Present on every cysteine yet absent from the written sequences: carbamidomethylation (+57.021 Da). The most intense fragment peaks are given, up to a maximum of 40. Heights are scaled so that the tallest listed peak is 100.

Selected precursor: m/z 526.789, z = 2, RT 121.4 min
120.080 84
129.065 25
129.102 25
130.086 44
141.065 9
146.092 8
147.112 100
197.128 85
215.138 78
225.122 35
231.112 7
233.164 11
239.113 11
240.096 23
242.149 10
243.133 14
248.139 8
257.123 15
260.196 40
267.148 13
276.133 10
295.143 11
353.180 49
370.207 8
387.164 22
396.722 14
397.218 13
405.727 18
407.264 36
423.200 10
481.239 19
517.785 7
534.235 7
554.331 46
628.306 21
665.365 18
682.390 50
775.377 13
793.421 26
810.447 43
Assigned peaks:
147.112 y1
260.196 y2
407.264 y3
554.331 y4
682.390 y5
810.447 y6
405.727 y6++
243.133 b2
129.102 y1-H2O
130.086 y1-NH3
665.365 y5-NH3
793.421 y6-NH3
397.218 y6-NH3++
225.122 b2-H2O
353.180 b3-H2O
481.239 b4-H2O
628.306 b5-H2O
775.377 b6-H2O
215.138 a2
517.785 p-H2O++
242.149 int. LQ
248.139 int. QF-CO
257.123 int. QQ
267.148 int. FF-CO
276.133 int. QF
295.143 int. FF
370.207 int. LQQ
423.200 int. QFF
120.080 Imm-F
Peptide: ELQQFFIK - very high, 99%
Mods: none; Formula: C51H77N11O13; Cleavages seen: 6 of 7; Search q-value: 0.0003; Neutral mass: 1051.563 Da; Termini: one end was not made by the enzyme; Order not fixed by the main ion series: E1-L2

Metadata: Species sampled: Homo sapiens. Recorded for this sample: strain: Expi293F; material: purified recombinant PBAF complex bound to acetylated nucleosome; treatment: DSS cross-linking with ADP-BeF3. The digest was prepared with trypsin. Instrument = Q Exactive; fragmentation = HCD.